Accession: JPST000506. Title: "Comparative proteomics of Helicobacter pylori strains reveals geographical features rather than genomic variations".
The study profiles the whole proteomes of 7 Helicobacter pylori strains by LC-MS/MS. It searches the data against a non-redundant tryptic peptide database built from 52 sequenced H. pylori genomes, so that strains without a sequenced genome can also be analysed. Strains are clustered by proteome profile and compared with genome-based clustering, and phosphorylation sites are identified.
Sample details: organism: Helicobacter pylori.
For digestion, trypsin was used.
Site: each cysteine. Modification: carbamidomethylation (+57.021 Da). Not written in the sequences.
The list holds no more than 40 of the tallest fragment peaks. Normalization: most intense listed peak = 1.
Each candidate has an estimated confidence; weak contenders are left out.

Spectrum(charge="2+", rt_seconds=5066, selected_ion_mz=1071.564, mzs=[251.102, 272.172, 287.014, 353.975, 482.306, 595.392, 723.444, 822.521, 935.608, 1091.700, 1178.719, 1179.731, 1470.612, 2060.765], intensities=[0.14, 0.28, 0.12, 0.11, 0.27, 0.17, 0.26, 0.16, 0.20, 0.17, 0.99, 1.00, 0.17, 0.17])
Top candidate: DYNTDQNISGVLVQLPLPR
Estimated confidence: 0.90
PTMs: none | Formula: C94H152N26O31 | Source protein: Bifunctional protein FolD (folD, P56467) | Residues: 88-106 | Organism: Helicobacter pylori | Measured neutral mass: 2141.113 Da | Order not fixed by the main ion series: D1-I8, G10-V11, P16-L17, P18-R19
Interpreted peaks: 1179.73 y11 isotope, 1178.72 y11, 272.17 y2, 482.31 y4, 723.44 y6, 935.61 y8, 1091.70 y10, 595.39 y5, 822.52 y7, 251.10 a2